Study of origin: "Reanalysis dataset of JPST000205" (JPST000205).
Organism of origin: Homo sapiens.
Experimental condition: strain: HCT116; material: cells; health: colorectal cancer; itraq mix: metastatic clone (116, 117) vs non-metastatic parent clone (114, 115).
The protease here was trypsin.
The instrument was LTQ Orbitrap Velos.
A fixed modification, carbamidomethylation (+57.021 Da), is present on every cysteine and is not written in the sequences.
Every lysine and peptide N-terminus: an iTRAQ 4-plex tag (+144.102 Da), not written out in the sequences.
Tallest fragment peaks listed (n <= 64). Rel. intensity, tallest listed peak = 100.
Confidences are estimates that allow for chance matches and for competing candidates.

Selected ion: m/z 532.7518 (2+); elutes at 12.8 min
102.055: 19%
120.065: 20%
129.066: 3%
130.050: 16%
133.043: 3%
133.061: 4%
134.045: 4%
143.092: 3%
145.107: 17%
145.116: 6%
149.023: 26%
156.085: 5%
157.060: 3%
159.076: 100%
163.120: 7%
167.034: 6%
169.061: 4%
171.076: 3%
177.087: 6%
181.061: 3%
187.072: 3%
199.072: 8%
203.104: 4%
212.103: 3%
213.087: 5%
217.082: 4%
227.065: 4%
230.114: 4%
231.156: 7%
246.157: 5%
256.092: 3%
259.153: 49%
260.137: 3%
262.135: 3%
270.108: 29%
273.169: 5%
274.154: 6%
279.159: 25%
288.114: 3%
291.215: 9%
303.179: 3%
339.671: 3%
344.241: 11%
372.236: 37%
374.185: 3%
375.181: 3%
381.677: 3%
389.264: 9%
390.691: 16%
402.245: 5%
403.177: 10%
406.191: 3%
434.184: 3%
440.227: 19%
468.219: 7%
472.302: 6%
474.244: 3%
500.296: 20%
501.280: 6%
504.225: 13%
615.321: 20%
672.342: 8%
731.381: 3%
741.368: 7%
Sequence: NIQDGSEGT
Conf.: 99%
Modifications: only the fixed ones
Molecular formula: C39[13C]3H69N12[15N]O19
Calculated monoisotopic mass: 1063.4904 Da
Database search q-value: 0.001
Source protein: Leucine-rich repeats and immunoglobulin-like domains protein 2 (LRIG2, O94898)
Protein positions: 1057-1065
Organism: Homo sapiens
Measured neutral mass: 1063.489 Da
Ion assignments: y(1) (120.065), y(2) (177.087), b(1) (259.153), b(2) (372.236), b(3) (500.296), b(4) (615.321), b(5) (672.342), y(1)-H2O (102.055), y(2)-H2O (159.076), b(6)-H2O (741.368), a(1) (231.156), a(2) (344.241), a(3) (472.302), EG-H2O internal (169.061), EG internal (187.072), SE-H2O internal (199.072), SE internal (217.082)